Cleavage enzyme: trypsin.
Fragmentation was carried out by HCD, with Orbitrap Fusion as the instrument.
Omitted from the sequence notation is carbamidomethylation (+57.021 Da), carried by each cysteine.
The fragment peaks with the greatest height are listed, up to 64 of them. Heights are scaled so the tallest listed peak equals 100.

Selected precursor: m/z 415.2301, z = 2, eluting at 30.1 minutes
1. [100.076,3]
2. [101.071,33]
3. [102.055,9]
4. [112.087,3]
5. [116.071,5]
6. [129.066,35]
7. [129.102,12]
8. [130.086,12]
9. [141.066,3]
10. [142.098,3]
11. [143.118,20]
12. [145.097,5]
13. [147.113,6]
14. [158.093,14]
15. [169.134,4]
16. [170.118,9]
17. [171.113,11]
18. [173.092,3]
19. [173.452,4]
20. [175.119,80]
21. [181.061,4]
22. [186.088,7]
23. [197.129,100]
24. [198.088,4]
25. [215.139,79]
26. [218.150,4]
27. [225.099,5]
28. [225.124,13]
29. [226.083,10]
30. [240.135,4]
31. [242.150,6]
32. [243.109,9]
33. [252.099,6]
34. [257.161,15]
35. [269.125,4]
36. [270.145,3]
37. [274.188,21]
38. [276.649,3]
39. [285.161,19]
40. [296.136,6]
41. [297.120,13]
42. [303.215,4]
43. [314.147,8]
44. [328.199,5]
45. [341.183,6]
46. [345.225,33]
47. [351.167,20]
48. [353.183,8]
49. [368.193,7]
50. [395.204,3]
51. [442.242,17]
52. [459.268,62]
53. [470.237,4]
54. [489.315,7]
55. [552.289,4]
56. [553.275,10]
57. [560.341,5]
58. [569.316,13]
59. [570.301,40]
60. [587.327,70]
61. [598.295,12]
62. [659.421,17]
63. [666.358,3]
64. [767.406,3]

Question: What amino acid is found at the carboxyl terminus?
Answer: R, that is, arginine.

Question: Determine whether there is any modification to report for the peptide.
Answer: No.

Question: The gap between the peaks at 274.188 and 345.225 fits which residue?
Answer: Difference 71.037, in line with alanine (A) (residue mass 71.037).

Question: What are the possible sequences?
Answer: EIQNAVR
Reliability: 0.99
Also possible: n/a

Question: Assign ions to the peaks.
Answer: {"y1": 175.119, "y2": 274.188, "y3": 345.225, "y4": 459.268, "y5": 587.327, "y1-NH3": 158.093, "y2-NH3": 257.161, "y3-NH3": 328.199, "y4-NH3": 442.242, "y5-NH3": 570.301, "b2-H2O": 225.124, "b3-H2O": 353.183, "a1": 102.055, "a2": 215.139, "internal AV-CO": 143.118, "internal AV": 171.113, "internal NA": 186.088, "internal IQ": 242.150, "internal QN": 243.109, "internal QNA": 314.147, "immonium Q": 101.071, "immonium R-NH3": 112.087}

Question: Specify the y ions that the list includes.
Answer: y1, y2, y3, y4 and y5.

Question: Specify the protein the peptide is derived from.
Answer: Putative dipeptidase (pepD2, D5RFX7), residues 17 to 23.

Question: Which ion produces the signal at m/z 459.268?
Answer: The signal at m/z 459.268 corresponds to y4, namely the last 4 residues (NAVR), charge 1+.

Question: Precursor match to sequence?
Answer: Computed m/z 415.2300, giving +0.3 ppm error.